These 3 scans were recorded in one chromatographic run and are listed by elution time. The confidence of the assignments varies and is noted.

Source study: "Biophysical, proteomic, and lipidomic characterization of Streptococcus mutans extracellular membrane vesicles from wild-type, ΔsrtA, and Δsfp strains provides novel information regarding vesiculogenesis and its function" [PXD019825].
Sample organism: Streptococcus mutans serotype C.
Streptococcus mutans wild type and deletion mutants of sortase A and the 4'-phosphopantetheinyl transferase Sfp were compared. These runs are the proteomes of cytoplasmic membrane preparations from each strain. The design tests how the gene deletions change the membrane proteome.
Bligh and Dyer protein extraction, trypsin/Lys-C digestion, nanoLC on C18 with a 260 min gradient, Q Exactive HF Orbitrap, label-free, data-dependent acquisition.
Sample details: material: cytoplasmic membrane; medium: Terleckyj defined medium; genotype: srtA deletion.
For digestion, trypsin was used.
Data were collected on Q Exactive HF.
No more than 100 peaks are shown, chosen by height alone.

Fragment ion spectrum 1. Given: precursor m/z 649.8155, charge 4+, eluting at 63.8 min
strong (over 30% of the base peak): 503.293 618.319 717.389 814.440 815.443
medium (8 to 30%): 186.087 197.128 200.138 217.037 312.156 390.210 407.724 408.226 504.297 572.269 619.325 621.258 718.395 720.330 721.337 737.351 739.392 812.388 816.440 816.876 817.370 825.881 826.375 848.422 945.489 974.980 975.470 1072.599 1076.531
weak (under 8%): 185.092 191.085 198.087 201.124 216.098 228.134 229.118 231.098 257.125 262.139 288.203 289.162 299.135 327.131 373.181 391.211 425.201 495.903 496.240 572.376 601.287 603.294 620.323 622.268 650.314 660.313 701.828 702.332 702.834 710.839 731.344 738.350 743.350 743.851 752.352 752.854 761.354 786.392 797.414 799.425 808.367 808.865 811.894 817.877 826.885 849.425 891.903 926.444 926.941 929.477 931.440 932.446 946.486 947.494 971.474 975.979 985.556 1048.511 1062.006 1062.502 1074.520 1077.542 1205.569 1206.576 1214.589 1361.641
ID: unknown

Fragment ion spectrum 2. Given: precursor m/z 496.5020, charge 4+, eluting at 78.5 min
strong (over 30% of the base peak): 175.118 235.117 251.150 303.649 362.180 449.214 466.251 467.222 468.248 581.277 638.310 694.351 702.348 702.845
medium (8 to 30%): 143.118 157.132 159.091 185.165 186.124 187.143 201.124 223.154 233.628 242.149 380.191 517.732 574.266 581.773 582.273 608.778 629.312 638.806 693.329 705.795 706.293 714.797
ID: none found

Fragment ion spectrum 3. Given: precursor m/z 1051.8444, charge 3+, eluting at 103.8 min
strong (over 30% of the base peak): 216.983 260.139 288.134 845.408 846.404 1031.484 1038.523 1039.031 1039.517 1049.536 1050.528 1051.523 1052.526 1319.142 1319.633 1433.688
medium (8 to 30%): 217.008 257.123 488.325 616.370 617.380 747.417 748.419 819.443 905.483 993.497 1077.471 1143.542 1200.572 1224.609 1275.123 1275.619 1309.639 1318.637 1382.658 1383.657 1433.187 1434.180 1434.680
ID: no peptide assigned